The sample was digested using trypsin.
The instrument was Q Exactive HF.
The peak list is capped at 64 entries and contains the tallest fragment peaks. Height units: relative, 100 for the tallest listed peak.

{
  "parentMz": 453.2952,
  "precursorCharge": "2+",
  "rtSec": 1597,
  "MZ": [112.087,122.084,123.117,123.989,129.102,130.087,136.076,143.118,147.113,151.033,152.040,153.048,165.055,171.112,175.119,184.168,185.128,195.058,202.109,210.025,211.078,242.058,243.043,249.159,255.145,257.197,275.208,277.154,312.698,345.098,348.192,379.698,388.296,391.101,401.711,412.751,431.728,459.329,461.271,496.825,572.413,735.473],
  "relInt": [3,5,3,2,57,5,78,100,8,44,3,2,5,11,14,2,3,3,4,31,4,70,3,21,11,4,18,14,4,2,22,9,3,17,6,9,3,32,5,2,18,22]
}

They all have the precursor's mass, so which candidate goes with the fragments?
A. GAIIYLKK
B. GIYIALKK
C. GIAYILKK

Answer B: GIYIALKK.

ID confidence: very strong, 99%
Matched peaks:
147.113: y1
275.208: y2
388.296: y3
459.329: y4
572.413: y5
735.473: y6
171.112: b2
129.102: y1-H2O
130.087: y1-NH3
257.197: y2-H2O
143.118: a2
185.128: int IA
249.159: int IY-CO
277.154: int IY
348.192: int YIA
136.076: Imm-Y